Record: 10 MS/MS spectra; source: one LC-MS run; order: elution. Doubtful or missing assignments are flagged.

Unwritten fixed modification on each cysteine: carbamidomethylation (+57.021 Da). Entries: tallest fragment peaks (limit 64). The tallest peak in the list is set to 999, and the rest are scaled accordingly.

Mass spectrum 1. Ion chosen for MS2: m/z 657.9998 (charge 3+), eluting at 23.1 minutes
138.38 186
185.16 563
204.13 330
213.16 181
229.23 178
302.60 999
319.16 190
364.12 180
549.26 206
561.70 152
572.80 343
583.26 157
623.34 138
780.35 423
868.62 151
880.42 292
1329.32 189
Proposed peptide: IVSICGGKDHSVAVTEDGK
Match probability: 90%
Mass error: +2.2 ppm; Taxon: Aspergillus brasiliensis; Measured neutral mass: 1970.978 Da
Peak labels:
m/z 204.13: y2+ +GK
m/z 319.16: y3+ +D
m/z 549.26: y5+ +TE
m/z 780.35: y15++
m/z 880.42: y17++ +SI
m/z 213.16: b2+ +IV
m/z 185.16: a2+

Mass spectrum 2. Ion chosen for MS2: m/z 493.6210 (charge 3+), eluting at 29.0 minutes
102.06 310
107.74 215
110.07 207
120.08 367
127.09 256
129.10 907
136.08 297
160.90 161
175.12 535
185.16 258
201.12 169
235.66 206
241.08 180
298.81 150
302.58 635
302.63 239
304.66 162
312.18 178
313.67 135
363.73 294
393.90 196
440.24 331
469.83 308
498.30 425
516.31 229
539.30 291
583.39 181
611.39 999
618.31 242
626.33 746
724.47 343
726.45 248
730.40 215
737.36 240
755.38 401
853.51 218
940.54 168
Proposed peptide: VRELLLESVQHR
Match probability: 99%
Mass error: +3.1 ppm; Taxon: Aspergillus brasiliensis; Measured neutral mass: 1477.841 Da
Peak labels:
m/z 175.12: y1+ +R
m/z 312.18: y2+ +H
m/z 440.24: y3+ +Q
m/z 539.30: y4+ +V
m/z 626.33: y5+ +S
m/z 313.67: y5++
m/z 755.38: y6+ +E
m/z 498.30: b4+
m/z 611.39: b5+ +L
m/z 724.47: b6+ +L
m/z 853.51: b7+ +E
m/z 940.54: b8+ +S
m/z 737.36: y6-H2O+
m/z 120.08: b2-NH3++
m/z 583.39: a5+
m/z 102.06: imm E
m/z 110.07: imm H

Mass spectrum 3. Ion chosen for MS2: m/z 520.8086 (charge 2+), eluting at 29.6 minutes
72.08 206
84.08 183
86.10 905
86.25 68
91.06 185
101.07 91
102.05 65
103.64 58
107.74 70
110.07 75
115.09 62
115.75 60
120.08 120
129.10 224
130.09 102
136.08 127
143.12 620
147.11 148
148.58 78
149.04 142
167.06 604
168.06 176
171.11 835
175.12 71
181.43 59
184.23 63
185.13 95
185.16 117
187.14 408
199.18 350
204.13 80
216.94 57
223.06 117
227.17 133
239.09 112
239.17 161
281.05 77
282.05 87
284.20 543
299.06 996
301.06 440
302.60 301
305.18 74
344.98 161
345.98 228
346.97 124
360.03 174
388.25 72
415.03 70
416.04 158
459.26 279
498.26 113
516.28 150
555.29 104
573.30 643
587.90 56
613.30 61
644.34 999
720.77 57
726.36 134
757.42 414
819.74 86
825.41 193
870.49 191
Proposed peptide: AVLLAGGPGTGK
Match probability: 99%
Mass error: +0.1 ppm; Taxon: Aspergillus brasiliensis; Measured neutral mass: 1039.603 Da
Peak labels:
m/z 147.11: y1+ +K
m/z 204.13: y2+ +G
m/z 305.18: y3+ +T
m/z 459.26: y5+ +PG
m/z 516.28: y6+ +G
m/z 573.30: y7+ +G
m/z 644.34: y8+ +A
m/z 757.42: y9+ +L
m/z 870.49: y10+ +L
m/z 171.11: b2+ +AV
m/z 284.20: b3+ +L
m/z 129.10: y1-H2O+
m/z 130.09: y1-NH3+
m/z 498.26: y6-H2O+
m/z 555.29: y7-H2O+
m/z 143.12: a2+
m/z 185.13: internal-LA
m/z 199.18: internal-LL-CO
m/z 227.17: internal-LL
m/z 72.08: imm V
m/z 84.08: imm K-NH3
m/z 86.10: imm L/I

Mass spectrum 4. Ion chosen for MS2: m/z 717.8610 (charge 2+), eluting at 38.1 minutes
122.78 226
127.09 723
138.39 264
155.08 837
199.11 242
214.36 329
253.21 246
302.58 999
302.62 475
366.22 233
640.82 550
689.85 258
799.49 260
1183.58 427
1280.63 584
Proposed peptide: GPPPSDVAPWQQR
Match probability: 60%
Measured neutral mass: 1433.707 Da
Peak labels:
m/z 1183.58: y10+
m/z 1280.63: y11+ +P
m/z 640.82: y11++
m/z 155.08: b2+ +GP
m/z 127.09: a2+

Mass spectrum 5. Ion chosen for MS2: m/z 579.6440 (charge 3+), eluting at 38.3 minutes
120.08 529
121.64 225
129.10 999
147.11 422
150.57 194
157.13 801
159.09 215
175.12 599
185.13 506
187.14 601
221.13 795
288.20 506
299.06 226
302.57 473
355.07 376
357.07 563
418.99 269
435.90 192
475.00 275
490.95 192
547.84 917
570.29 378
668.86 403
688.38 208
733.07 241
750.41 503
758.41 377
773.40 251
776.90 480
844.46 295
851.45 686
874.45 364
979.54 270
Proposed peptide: LATDSGVNKTGLYELR
Match probability: 90%
Mass error: -0.2 ppm; Taxon: Aspergillus brasiliensis; Measured neutral mass: 1735.910 Da
Peak labels:
m/z 175.12: y1+ +R
m/z 288.20: y2+ +L
m/z 750.41: y6+
m/z 851.45: y7+ +T
m/z 979.54: y8+ +K
m/z 668.86: y12++
m/z 776.90: y14++ +TD
m/z 185.13: b2+ +LA
m/z 773.40: b15-NH3++
m/z 157.13: a2+

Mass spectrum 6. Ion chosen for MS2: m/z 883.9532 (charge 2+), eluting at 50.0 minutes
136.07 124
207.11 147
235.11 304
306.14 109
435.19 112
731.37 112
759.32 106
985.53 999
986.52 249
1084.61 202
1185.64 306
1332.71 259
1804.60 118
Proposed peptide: YAAEFTVPVDRIEEK
Match probability: 90%
Mass error: +1.8 ppm; Taxon: Aspergillus brasiliensis; Measured neutral mass: 1765.892 Da
Peak labels:
m/z 985.53: y8+
m/z 1084.61: y9+ +V
m/z 1185.64: y10+ +T
m/z 1332.71: y11+ +F
m/z 731.37: y12++ +E
m/z 235.11: b2+ +YA
m/z 306.14: b3+ +A
m/z 435.19: b4+ +E
m/z 207.11: a2+
m/z 136.07: imm Y

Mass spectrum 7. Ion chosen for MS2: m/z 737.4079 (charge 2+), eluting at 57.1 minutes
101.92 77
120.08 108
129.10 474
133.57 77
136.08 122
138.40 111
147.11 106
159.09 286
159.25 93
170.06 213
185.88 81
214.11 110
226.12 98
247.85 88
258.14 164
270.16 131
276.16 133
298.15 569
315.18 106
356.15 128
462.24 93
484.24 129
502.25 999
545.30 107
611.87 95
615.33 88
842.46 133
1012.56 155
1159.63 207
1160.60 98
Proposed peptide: WKFGIQVIPEEK
Match probability: 99%
Mass error: -1.0 ppm; Taxon: Aspergillus brasiliensis; Measured neutral mass: 1472.801 Da
Peak labels:
m/z 147.11: y1+ +K
m/z 276.16: y2+ +E
m/z 502.25: y4+ +PE
m/z 615.33: y5+ +I
m/z 842.46: y7+ +QV
m/z 1012.56: y9+ +GI
m/z 1159.63: y10+ +F
m/z 315.18: b2+ +WK
m/z 462.24: b3+ +F
m/z 129.10: y1-H2O+
m/z 258.14: y2-H2O+
m/z 484.24: y4-H2O+
m/z 298.15: b2-NH3+
m/z 356.15: internal-PEE
m/z 120.08: imm F
m/z 159.09: imm W

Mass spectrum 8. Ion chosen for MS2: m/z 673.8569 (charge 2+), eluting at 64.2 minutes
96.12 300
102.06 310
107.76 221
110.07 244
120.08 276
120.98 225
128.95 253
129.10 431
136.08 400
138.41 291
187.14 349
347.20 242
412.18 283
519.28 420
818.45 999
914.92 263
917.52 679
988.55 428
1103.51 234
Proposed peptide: AGETAVWLSLGSR
Match probability: 90%
Mass error: +0.2 ppm; Taxon: Aspergillus brasiliensis; Measured neutral mass: 1345.699 Da
Peak labels:
m/z 519.28: y5+
m/z 818.45: y7+ +WL
m/z 917.52: y8+ +V
m/z 988.55: y9+ +A
m/z 412.18: b5-H2O+
m/z 102.06: imm E

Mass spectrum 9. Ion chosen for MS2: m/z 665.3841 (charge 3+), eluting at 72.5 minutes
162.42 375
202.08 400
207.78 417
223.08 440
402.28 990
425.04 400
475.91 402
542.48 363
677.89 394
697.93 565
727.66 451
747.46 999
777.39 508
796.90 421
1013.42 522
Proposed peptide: SNDAIVALVRPIIDDVRK
Match probability: 60%
Measured neutral mass: 1993.130 Da
Peak labels:
m/z 402.28: y3+ +VRK
m/z 697.93: y12++
m/z 747.46: y13++ +V
m/z 202.08: b2+ +SN

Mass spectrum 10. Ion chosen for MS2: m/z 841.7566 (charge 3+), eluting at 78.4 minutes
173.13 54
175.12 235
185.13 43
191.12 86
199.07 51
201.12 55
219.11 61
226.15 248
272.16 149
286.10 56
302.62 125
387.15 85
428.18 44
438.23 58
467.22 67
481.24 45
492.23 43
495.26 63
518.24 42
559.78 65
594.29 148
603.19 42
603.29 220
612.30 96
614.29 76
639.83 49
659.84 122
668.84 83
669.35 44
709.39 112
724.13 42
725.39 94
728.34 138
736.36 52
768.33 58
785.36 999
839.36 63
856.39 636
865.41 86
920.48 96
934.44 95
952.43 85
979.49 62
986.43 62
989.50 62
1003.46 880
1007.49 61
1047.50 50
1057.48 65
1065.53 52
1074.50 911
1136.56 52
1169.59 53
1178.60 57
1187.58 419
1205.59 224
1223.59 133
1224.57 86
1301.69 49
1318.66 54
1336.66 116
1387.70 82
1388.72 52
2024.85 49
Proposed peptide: GLTPKPDPNSESLLAFAGNFYER
Match probability: 99%
Mass error: +1.5 ppm; Taxon: Aspergillus brasiliensis; Measured neutral mass: 2522.248 Da
Peak labels:
m/z 175.12: y1+ +R
m/z 467.22: y3+ +YE
m/z 614.29: y4+ +F
m/z 728.34: y5+ +N
m/z 785.36: y6+ +G
m/z 856.39: y7+ +A
m/z 1003.46: y8+ +F
m/z 1074.50: y9+ +A
m/z 1187.58: y10+ +L
m/z 1387.70: y12+ +SL
m/z 272.16: b3+ +GLT
m/z 709.39: b7+
m/z 920.48: b9+ +PN
m/z 1136.56: b11+ +SE
m/z 1223.59: b12+ +S
m/z 612.30: b12++
m/z 1336.66: b13+ +L
m/z 668.84: b13++
m/z 725.39: b14++ +L
m/z 768.33: y6-NH3+
m/z 839.36: y7-NH3+
m/z 986.43: y8-NH3+
m/z 1057.48: y9-NH3+
m/z 989.50: b10-H2O+
m/z 495.26: b10-H2O++
m/z 559.78: b11-H2O++
m/z 1205.59: b12-H2O+
m/z 603.29: b12-H2O++
m/z 1318.66: b13-H2O+
m/z 659.84: b13-H2O++
m/z 173.13: internal-SL-CO
m/z 185.13: internal-LA
m/z 191.12: internal-AF-CO
m/z 201.12: internal-SL
m/z 219.11: internal-AF
m/z 226.15: internal-PK
m/z 428.18: internal-PNSE
m/z 438.23: internal-PKPD

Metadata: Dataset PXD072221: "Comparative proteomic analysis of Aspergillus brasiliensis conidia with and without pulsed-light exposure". The biological source of the sample is Aspergillus brasiliensis CBS 101740. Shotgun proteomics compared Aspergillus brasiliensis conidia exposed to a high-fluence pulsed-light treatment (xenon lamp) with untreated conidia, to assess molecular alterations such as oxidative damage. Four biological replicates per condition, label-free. Sample conditions: strain: CBS 101740; material: conidia; treatment: untreated control; dose: 0 J/cm2. Proteins were subjected to digestion with trypsin. Source instrument: Q Exactive HF.